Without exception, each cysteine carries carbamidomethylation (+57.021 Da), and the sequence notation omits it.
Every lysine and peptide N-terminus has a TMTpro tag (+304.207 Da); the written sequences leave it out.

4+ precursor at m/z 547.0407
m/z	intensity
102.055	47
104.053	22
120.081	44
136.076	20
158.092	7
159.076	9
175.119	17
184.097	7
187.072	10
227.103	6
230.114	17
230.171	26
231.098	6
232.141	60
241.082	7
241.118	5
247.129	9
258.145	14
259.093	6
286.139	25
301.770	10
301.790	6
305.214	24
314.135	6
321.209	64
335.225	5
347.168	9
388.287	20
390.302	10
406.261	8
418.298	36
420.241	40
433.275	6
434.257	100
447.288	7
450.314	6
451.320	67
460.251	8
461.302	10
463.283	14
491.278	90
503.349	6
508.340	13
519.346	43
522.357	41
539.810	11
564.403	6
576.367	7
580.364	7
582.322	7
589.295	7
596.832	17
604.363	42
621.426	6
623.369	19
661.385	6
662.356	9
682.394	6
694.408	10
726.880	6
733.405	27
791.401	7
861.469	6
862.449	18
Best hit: DAIEEMNGKELDGR
Confidence: 0.99
Formula: C79[13C]14H155N21[15N]4O32S
Precursor mass error: -0.2 ppm
Share of listed intensity explained: 41%
Cleavages seen: 12 of 13
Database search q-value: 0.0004
Identified fragments: immonium E = 102.055, immonium M = 104.053, y1-NH3 = 158.092, y1 = 175.119, y2 = 232.141, internal-LDG = 286.139, cleaved tag = 305.214, y3 = 347.168, b1 = 420.241, y4 = 460.251, a2 = 463.283, b2 = 491.278, y7^2 = 539.810, a3 = 576.367, y5 = 589.295, y8^2 = 596.832, b3 = 604.363, y9^2 = 662.356, y10^2 = 726.880, b4 = 733.405, y11^2 = 791.401, b5 = 862.449

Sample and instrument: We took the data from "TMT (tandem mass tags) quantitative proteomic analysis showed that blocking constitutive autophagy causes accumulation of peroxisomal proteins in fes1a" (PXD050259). The specimen is from Arabidopsis thaliana. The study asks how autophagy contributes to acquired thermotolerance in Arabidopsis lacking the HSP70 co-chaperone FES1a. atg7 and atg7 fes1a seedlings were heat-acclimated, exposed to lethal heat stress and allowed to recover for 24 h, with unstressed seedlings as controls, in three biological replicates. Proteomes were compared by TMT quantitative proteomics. Sample details: material: seedlings; medium: MS solid medium. The proteins were cleaved with trypsin. Instrument: Q Exactive HF; fragmentation: HCD.